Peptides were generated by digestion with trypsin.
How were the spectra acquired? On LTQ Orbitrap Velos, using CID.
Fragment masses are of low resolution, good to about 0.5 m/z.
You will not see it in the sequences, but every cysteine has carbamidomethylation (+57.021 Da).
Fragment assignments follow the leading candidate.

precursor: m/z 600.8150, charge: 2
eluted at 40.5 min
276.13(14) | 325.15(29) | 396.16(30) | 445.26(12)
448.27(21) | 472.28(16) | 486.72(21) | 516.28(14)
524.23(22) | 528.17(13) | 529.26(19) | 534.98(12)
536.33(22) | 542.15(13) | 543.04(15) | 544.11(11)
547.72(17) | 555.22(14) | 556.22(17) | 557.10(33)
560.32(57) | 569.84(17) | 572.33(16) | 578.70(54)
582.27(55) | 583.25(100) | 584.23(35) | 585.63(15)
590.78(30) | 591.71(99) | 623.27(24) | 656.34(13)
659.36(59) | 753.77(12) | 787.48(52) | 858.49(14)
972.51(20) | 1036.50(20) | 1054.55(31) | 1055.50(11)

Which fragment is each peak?
445.26 (y4+); 560.32 (y5+ +D); 659.36 (y6+ +V); 787.48 (y7+ +Q); 858.49 (y8+ +A); 972.51 (y9+ +N); 486.72 (y9++); 536.33 (y10++ +V); 542.15 (b5+); 1054.55 (b10+); 325.15 (b3-H2O+); 396.16 (b4-H2O+); 524.23 (b5-H2O+); 623.27 (b6-H2O+); 1036.50 (b10-H2O+); 591.71 (parent-H2O++); 1055.50 (b10+ M+1)

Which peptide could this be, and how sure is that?
EVNAQVDQAVK
Match confidence: 99%
Close rivals: none close